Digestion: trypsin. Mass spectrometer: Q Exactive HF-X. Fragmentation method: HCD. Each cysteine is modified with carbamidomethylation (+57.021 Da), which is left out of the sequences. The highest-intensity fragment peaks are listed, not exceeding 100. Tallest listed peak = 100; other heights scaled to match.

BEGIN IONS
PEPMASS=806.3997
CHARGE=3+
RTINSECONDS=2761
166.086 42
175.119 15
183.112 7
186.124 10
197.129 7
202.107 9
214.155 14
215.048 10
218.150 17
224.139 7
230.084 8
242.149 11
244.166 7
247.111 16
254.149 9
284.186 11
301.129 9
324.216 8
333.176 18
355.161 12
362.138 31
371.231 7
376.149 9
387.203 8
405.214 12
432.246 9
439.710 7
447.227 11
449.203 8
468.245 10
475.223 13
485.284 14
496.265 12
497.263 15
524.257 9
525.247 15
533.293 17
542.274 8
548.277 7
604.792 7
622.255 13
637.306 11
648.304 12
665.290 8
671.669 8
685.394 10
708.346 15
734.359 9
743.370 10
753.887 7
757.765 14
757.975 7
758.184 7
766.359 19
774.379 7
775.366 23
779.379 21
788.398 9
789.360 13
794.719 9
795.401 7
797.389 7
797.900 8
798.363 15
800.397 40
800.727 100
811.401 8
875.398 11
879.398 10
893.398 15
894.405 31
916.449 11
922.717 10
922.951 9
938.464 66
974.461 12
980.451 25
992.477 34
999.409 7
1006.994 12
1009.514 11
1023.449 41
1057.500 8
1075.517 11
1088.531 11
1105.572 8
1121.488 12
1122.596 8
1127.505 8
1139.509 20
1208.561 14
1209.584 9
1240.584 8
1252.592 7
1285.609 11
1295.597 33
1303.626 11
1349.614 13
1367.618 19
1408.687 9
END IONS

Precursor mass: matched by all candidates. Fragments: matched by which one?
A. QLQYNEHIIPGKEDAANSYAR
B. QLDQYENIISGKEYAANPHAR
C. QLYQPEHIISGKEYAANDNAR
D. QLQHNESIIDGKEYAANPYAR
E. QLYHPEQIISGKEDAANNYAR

Candidate E.

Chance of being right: 0.99
Assignments:
m/z 175.119: y1
m/z 186.124: internal GK
m/z 214.155: a2
m/z 224.139: b2-H2O
m/z 242.149: b2
m/z 301.129: internal YH
m/z 355.161: internal PEQ
m/z 371.231: internal IISG
m/z 387.203: b3-H2O
m/z 405.214: b3
m/z 439.710: b7-H2O++
m/z 468.245: internal PEQI
m/z 524.257: b4-H2O
m/z 525.247: b4-NH3
m/z 542.274: b4
m/z 604.792: y11++
m/z 637.306: y5
m/z 648.304: y12++
m/z 671.669: y18+++
m/z 708.346: y6
m/z 753.887: b13-NH3++
m/z 779.379: y7
m/z 800.397: precursor-H2O+++
m/z 800.727: precursor-NH3+++
m/z 811.401: b14-NH3++
m/z 879.398: b7-NH3
m/z 894.405: y8
m/z 938.464: y17++
m/z 992.477: b8-NH3
m/z 1006.994: y18++
m/z 1009.514: b8
m/z 1023.449: y9
m/z 1088.531: y19++
m/z 1105.572: b9-NH3
m/z 1122.596: b9
m/z 1208.561: y11
m/z 1295.597: y12
m/z 1408.687: y13